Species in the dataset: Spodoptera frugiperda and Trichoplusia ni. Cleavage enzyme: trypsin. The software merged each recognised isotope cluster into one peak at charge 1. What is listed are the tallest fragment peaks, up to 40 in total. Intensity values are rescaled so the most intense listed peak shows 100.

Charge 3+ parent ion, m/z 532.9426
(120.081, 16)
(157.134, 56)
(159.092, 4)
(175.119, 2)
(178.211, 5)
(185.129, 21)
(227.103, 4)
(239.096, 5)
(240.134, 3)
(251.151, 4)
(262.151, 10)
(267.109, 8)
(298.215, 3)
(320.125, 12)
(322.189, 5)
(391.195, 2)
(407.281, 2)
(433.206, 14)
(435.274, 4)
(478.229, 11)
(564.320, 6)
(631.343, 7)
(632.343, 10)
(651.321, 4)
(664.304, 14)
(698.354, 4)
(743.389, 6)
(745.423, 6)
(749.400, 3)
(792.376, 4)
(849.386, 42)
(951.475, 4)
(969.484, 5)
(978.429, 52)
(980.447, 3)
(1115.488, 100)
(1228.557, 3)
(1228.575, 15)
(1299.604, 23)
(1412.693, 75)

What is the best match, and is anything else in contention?
AILAIHEGQWSESR (0.99)

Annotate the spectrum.
157.134: a2, 159.092: imm(W), 175.119: y1, 185.129: b2, 251.151: int IH, 262.151: y2, 267.109: int HE, 298.215: b3, 322.189: int AIH, 391.195: y3, 435.274: int LAIH, 478.229: y4, 664.304: y5, 849.386: y7, 978.429: y8, 1115.488: y9, 1228.575: y10, 1299.604: y11, 1412.693: y12

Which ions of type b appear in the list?
b2 and b3.

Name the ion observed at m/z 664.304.
mz=664.304; ion=y5; description=the last 5 residues (WSESR), charge 1+

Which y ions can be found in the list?
y1, y2, y3, y4, y5, y7, y8, y9, y10, y11 and y12.

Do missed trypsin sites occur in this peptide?
No site was missed.